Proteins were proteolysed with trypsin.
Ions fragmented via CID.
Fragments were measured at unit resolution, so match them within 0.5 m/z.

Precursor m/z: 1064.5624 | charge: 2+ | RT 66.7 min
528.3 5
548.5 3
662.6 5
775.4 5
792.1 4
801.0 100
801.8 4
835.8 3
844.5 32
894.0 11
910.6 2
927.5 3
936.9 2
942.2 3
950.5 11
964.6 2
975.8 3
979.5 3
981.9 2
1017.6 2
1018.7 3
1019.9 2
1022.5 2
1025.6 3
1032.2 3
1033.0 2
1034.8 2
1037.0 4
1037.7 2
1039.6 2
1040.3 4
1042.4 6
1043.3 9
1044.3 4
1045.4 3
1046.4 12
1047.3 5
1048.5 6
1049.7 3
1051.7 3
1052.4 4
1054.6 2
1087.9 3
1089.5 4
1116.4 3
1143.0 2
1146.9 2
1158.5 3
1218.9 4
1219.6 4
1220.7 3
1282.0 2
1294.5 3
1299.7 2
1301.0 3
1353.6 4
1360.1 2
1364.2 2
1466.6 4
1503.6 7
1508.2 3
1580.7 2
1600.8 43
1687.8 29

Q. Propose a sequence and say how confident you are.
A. DLLVSPPSTENSLLNSGGSLK (confident)

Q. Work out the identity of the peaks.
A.
528.3  b5
775.4  y8
801.0  y16 2+
844.5  y17 2+
894.0  y18 2+
910.6  b9
950.5  y19 2+
1039.6  b10
1089.5  y11
1353.6  b13
1466.6  b14
1580.7  b15
1600.8  y16
1687.8  y17

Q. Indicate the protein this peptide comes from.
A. SCO-spondin (CGI_10022621, K1RAN3), residues 2012 to 2032; it is shared, with other genes numbering 1.